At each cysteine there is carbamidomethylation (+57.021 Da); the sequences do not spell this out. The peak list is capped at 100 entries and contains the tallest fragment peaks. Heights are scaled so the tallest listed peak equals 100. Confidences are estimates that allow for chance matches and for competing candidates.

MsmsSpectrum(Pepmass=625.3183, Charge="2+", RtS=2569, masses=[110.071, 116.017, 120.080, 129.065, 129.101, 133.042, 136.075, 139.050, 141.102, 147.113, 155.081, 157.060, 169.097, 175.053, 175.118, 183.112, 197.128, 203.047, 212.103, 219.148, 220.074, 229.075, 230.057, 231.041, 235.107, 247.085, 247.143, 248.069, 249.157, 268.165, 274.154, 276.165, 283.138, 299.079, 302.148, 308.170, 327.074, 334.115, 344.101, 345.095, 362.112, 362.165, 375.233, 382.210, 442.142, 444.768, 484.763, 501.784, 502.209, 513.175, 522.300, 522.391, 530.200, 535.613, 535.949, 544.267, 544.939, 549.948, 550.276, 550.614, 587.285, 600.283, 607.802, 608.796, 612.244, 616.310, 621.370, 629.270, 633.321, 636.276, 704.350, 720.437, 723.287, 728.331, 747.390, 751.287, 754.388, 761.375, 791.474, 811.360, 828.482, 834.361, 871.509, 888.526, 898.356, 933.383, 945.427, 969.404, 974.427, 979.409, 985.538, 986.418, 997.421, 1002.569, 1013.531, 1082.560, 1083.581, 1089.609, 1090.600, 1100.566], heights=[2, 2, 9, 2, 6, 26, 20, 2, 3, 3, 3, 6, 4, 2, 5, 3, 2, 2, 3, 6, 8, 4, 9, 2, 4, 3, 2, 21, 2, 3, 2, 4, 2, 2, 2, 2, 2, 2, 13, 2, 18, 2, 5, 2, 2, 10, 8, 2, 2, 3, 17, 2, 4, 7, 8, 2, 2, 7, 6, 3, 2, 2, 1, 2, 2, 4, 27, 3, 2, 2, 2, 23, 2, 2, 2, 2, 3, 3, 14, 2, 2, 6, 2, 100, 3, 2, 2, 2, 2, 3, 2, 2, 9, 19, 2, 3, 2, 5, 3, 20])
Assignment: CSNPAVVFVTR
Confidence in the match: very strong
Error: -5.2 ppm
Share of listed intensity explained: 64%
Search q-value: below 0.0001
From protein: C-C motif chemokine 5 (CCL5, P13501)
Species: Homo sapiens
Order not shown by the fragments: none
Fragment matches:
  175.12 y1
  276.17 y2
  375.23 y3
  522.30 y4
  621.37 y5
  720.44 y6
  791.47 y7
  888.53 y8
  444.77 y8(2+)
  1002.57 y9
  501.78 y9(2+)
  1089.61 y10
  248.07 b2
  362.11 b3
  530.20 b5
  629.27 b6
  728.33 b7
  871.51 y8-NH3
  985.54 y9-NH3
  230.06 b2-H2O
  344.10 b3-H2O
  442.14 b4-NH3
  513.18 b5-NH3
  612.24 b6-NH3
  133.04 a1
  220.07 a2
  334.12 a3
  502.21 a5
  616.31 parent-H2O(2+)
  141.10 int. PA-CO
  169.10 int. PA
  212.10 int. NP
  219.15 int. VF-CO
  247.14 int. VF
  268.17 int. PAV
  283.14 int. NPA
  382.21 int. NPAV
  120.08 immonium F

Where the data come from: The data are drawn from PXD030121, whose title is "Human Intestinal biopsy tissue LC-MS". The sample was taken from Homo sapiens. The sample: material: colon biopsy tissue; clinical group: severe ulcerative colitis; treatment: none (no infliximab history). For digestion, trypsin was used. Spectra were acquired by HCD fragmentation; the instrument was Orbitrap Exploris 480.